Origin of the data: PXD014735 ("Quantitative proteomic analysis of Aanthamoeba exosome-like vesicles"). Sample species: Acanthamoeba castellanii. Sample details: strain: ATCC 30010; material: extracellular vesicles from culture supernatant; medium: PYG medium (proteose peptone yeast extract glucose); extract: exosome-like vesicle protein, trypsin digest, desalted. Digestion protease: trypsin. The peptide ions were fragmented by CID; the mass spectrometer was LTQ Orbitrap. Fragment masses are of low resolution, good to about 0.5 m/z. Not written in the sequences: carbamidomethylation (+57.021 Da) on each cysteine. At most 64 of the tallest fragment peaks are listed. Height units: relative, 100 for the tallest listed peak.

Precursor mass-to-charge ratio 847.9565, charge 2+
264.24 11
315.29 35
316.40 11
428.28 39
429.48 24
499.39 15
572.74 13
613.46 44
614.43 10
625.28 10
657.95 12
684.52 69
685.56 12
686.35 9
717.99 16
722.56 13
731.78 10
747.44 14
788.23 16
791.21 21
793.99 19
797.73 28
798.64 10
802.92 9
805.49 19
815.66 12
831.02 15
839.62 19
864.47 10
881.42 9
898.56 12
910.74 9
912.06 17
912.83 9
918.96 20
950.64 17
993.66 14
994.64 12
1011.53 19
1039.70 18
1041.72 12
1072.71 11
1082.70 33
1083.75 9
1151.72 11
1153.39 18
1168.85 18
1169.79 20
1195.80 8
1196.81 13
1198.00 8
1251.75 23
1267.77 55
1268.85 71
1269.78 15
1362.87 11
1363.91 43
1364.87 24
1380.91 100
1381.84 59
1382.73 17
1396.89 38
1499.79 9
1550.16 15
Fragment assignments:
315.29	y3
428.28	y4
499.39	y5
613.46	y6
684.52	y7
797.73	y8
910.74	y9
1039.70	y10
1168.85	y11
791.21	y15 2+
898.56	b8
1011.53	b9
1082.70	b10
1196.81	b11
1267.77	b12
1380.91	b13
1151.72	y11-NH3
881.42	b8-NH3
993.66	b9-H2O
1362.87	b13-H2O
614.43	y6 M+1
685.56	y7 M+1
798.64	y8 M+1
994.64	b9-H2O M+1
1083.75	b10 M+1
1198.00	b11 M+1
1381.84	b13 M+1
Rank 1: NANNLEELIANALPAK, secure
PTMs: none
Chemical formula: C73H123N21O25
Calculated monoisotopic mass: 1693.8999 Da
Error: -0.9 ppm
Bond coverage: 10 of 15
Protein match: Chorismate mutase, putative (ACA1_069820, L8HDT6)
Location: 23-38
Protein's organism: Acanthamoeba castellanii
Neutral mass: 1693.898 Da
Order taken from the database: A2-L5, P14-K16